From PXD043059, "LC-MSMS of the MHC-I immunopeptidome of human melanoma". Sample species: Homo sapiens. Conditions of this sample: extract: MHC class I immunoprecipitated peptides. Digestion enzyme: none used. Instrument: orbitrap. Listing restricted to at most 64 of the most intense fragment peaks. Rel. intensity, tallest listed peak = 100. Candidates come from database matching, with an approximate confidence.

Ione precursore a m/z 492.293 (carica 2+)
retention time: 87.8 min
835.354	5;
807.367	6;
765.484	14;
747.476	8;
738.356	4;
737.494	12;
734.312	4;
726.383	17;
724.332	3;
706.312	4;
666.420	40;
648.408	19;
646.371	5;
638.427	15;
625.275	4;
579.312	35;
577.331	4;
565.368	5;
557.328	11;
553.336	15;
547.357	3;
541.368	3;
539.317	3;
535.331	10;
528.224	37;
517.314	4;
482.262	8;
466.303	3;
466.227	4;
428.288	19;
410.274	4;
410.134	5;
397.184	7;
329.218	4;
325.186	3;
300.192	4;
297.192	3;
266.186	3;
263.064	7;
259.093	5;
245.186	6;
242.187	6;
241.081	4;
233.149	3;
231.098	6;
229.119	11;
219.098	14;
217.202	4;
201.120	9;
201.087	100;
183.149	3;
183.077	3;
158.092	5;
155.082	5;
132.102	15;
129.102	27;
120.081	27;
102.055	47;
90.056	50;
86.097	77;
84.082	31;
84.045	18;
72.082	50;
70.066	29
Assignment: (-17.03)-QLIKSIVEA [high, 99%]
Modified residues: cyclisation to pyroglutamate on the N-terminus; Intensity explained: 62%; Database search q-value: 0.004; Taxon: Homo sapiens; Observed mass: 982.571 Da; Order not fixed by the main ion series: Q1-I3
Fragment assignments:
201.087 y(2)-H2O
86.097 L/I immonium
90.056 y(1)
72.082 V immonium
102.055 E immonium
666.420 b(6)
84.082 K-NH3 immonium
428.288 int. KSIV
648.408 b(6)-H2O
84.045 a(1)
638.427 a(6)
553.336 b(5)
765.484 b(7)
219.098 y(2)
737.494 a(7)
229.119 int. VE
535.331 b(5)-H2O
747.476 b(7)-H2O
242.187 int. IK
646.371 y(6)
300.192 int. SIV
329.218 int. IKS
466.303 b(4)